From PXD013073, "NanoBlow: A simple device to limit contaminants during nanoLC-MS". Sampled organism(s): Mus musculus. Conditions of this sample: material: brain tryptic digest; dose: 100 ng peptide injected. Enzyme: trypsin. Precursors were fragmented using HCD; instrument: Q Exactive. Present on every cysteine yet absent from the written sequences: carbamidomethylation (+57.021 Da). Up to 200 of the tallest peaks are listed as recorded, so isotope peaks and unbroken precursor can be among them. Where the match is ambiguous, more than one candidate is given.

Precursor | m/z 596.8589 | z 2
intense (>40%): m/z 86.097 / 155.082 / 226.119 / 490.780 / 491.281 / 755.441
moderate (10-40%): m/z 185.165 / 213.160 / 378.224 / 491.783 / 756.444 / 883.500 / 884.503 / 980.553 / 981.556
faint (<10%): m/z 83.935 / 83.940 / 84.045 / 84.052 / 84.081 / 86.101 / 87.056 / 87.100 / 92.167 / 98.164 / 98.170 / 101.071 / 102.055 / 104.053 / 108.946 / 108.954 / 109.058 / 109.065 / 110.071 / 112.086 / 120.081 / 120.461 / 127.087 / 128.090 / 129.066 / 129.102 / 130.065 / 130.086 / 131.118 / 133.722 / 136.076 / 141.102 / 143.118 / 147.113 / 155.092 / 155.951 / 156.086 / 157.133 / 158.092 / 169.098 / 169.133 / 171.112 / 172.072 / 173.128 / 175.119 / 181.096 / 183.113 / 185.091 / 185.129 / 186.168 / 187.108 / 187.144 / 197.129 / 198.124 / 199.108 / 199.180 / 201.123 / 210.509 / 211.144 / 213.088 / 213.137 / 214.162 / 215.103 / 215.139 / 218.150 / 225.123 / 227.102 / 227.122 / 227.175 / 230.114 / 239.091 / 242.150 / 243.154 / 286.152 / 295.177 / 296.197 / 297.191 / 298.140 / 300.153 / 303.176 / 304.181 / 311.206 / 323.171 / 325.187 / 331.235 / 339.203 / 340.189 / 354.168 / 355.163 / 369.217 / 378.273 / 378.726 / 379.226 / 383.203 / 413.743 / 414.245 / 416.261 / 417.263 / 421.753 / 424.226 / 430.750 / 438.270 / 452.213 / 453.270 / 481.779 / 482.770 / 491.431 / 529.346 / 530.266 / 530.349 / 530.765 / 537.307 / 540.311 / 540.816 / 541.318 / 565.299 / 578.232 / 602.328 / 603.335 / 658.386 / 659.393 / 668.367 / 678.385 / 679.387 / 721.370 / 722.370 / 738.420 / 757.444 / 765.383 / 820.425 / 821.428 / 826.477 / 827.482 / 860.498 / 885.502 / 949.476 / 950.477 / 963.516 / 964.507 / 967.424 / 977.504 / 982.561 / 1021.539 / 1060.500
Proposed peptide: IVPGAPELLQR [99%]
Chemical formula: C54H93N15O15
Calculated monoisotopic mass: 1191.6976 Da
Precursor mass error: +4.8 ppm
Matched intensity: 87%
Cleavages seen: 10 of 10
Protein's organism: Mus musculus
Precursor neutral mass: 1191.703 Da
Peak assignments: [(175.12, "y1"), (303.18, "y2"), (416.26, "y3"), (529.35, "y4"), (658.39, "y5"), (755.44, "y6"), (378.22, "y6^2"), (826.48, "y7"), (413.74, "y7^2"), (883.50, "y8"), (980.55, "y9"), (490.78, "y9^2"), (540.31, "y10^2"), (213.16, "b2"), (438.27, "b5"), (158.09, "y1-17"), (286.15, "y2-17"), (738.42, "y6-17"), (369.22, "y6-18^2"), (481.78, "y9-18^2"), (185.17, "a2"), (127.09, "int(PG-28)"), (129.07, "int(GA)"), (141.10, "int(AP-28)"), (155.08, "int(PG)"), (169.10, "int(AP)"), (169.13, "int(VP-28)"), (197.13, "int(VP)"), (199.11, "int(PE-28)"), (199.18, "int(LL-28)"), (226.12, "int(PGA)"), (227.10, "int(PE)"), (227.18, "int(LL)"), (242.15, "int(LQ)"), (298.14, "int(APE)"), (323.17, "int(PGAP)"), (325.19, "int(VPGA)"), (340.19, "int(PEL)"), (355.16, "int(GAPE)"), (452.21, "int(PGAPE)"), (453.27, "int(PELL)"), (565.30, "int(PGAPEL)"), (84.05, "immonium E-18"), (86.10, "immonium L/I"), (101.07, "immonium Q"), (102.06, "immonium E"), (112.09, "immonium R-17"), (87.10, "immonium L/I+i"), (128.09, "int(PG-28)+i"), (156.09, "int(PG)+i"), (186.17, "a2+i"), (214.16, "b2+i"), (227.12, "int(PGA)+i"), (243.15, "int(LQ)+i"), (304.18, "y2+i"), (378.73, "y6^2+i"), (379.23, "y6^2+2i"), (414.25, "y7^2+i"), (417.26, "y3+i"), (491.28, "y9^2+i"), (491.78, "y9^2+2i"), (530.35, "y4+i"), (540.82, "y10^2+i"), (541.32, "y10^2+2i"), (659.39, "y5+i"), (756.44, "y6+i"), (757.44, "y6+2i"), (827.48, "y7+i"), (884.50, "y8+i"), (885.50, "y8+2i"), (981.56, "y9+i"), (982.56, "y9+2i")]